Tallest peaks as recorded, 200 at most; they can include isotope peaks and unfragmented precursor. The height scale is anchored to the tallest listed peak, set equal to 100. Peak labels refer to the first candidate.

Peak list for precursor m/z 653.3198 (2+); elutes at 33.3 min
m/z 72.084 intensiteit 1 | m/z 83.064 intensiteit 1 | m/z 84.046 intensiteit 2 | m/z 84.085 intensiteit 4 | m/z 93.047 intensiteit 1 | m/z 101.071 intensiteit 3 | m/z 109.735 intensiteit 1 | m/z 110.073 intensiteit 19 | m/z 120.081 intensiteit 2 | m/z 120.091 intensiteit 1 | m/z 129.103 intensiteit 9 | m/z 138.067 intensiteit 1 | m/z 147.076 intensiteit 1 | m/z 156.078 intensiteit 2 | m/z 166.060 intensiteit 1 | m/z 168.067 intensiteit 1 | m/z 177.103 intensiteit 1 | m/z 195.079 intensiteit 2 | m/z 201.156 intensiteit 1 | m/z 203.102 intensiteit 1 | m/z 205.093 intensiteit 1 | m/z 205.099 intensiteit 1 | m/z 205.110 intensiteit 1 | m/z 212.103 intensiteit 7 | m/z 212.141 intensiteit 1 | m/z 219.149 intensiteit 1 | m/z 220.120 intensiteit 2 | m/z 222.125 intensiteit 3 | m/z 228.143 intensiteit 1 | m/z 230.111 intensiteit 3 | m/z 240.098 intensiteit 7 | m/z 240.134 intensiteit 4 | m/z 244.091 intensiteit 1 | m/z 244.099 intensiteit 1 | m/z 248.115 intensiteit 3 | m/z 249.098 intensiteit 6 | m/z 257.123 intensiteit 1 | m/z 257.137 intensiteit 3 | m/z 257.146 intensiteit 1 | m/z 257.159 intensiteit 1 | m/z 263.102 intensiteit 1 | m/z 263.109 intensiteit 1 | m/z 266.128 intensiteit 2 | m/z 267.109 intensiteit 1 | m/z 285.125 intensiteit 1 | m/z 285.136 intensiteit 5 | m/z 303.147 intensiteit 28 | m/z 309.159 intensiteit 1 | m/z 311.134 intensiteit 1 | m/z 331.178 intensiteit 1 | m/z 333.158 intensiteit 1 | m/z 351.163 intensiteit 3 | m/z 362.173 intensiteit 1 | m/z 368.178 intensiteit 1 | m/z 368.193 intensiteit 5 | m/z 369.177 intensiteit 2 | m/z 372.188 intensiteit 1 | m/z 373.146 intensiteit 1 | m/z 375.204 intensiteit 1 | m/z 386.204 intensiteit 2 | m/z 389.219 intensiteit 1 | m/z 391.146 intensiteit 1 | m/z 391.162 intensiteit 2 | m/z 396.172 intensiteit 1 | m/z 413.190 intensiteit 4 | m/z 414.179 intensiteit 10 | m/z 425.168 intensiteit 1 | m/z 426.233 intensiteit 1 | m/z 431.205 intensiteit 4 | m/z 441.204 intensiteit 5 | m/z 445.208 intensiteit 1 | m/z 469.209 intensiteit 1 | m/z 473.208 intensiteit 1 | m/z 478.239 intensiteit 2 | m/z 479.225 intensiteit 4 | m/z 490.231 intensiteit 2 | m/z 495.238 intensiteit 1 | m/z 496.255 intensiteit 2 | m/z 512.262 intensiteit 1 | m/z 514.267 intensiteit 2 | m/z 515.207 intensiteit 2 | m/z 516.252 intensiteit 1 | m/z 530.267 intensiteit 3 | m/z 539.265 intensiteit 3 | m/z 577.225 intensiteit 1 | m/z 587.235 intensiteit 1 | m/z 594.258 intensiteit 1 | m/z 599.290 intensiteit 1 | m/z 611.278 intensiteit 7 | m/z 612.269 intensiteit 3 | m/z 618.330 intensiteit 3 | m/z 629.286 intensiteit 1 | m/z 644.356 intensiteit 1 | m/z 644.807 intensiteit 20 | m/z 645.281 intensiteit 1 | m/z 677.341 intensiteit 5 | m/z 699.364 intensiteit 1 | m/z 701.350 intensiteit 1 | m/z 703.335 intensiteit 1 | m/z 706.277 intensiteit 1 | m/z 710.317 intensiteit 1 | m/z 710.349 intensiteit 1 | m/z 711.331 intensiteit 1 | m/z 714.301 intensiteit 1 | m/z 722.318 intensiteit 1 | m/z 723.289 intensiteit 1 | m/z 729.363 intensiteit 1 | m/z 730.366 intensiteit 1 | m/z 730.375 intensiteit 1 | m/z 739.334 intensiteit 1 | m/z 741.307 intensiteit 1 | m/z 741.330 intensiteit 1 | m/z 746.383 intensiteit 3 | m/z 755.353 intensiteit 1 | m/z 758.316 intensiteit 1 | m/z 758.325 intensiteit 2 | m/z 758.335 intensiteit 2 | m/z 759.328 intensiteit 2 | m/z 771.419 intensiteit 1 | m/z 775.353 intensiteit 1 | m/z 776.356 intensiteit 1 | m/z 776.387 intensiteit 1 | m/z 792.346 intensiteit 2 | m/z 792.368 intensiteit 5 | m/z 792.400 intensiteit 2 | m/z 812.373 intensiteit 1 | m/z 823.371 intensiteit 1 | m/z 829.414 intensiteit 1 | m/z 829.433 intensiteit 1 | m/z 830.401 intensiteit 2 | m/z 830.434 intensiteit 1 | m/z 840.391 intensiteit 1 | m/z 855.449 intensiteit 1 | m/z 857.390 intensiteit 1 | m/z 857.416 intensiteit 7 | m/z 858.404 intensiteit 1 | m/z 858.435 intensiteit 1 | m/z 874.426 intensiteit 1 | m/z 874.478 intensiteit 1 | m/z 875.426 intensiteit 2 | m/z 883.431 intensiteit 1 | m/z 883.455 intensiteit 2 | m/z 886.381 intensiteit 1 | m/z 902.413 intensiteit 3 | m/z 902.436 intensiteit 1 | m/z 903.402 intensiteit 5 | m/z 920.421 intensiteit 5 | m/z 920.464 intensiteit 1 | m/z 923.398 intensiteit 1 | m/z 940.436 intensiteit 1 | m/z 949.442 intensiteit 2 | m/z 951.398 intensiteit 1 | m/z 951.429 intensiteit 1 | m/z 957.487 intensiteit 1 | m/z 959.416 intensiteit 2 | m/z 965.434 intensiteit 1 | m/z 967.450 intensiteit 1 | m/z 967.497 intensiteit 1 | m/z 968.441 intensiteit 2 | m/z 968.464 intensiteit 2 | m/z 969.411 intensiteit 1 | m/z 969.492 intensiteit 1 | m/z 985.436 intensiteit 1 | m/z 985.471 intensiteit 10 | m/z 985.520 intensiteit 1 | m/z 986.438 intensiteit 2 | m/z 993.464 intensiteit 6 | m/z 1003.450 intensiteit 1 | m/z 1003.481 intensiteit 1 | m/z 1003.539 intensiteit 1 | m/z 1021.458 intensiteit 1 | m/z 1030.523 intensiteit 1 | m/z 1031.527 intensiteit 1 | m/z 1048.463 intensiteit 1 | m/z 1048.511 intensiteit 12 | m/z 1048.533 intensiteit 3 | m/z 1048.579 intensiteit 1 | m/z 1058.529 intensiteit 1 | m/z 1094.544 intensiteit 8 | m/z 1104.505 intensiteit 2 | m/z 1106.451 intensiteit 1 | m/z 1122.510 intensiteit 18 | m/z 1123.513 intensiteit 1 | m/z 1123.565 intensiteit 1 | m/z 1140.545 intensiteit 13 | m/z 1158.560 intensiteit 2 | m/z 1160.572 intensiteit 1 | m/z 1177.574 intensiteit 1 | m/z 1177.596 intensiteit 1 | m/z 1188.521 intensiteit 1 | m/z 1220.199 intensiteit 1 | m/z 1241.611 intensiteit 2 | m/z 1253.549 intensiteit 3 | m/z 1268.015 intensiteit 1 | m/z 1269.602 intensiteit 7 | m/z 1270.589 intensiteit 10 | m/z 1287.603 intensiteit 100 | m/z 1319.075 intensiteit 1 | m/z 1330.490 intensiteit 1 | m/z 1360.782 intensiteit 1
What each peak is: y2 = 303.15 | y3 = 431.21 | y4 = 530.27 | y5 = 677.34 | y6 = 792.37 | y7 = 920.42 | y8 = 1048.51 | y9 = 1177.57 | b3 = 386.20 | b4 = 514.27 | b5 = 629.29 | b7 = 875.43 | b8 = 1003.48 | b9 = 1140.55 | y2-H2O = 285.14 | y3-H2O = 413.19 | y3-NH3 = 414.18 | y4-H2O = 512.26 | y6-NH3 = 775.35 | y7-H2O = 902.41 | y7-NH3 = 903.40 | y8-H2O = 1030.52 | y8-NH3²⁺ = 516.25 | b2-H2O = 240.10 | b3-H2O = 368.19 | b3-NH3 = 369.18 | b4-H2O = 496.26 | b5-H2O = 611.28 | b5-NH3 = 612.27 | b6-H2O = 758.34 | b7-H2O = 857.42 | b7-NH3 = 858.40 | b8-H2O = 985.47 | a1 = 101.07 | a2 = 230.11 | p-NH3²⁺ = 644.81 | internal-DFV = 362.17 | internal-KQD = 372.19 | internal-FVQ = 375.20 | internal-QDF = 391.16 | internal-QDFV = 490.23 | immonium H = 110.07 | immonium F = 120.08 | y6-NH3 isotope = 776.36 | y8-H2O isotope = 1031.53
Proposed sequence: QEKQDFVQHF
Confidence: confident
PTMs: none | Molecular formula: C59H84N16O18 | Calculated mass: 1304.6149 Da | Backbone bonds with an ion: 9 of 9 | From protein: Farnesyl pyrophosphate synthase (FDPS, P14324) | Protein positions: 78-87 | Measured neutral mass: 1304.625 Da | Order not fixed by the main ion series: none

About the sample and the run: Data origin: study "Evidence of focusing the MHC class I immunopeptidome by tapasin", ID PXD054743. This sample is of Homo sapiens origin. The sample: strain: LCL 721.220; material: B-lymphoblast cell line; genotype: HLA-B*44:05 with tapasin; extract: MHC class I immunoaffinity purified peptides, acid eluted; fraction: 4. Protease digestion: not performed. The mass spectrometer used for acquisition was TripleTOF 5600.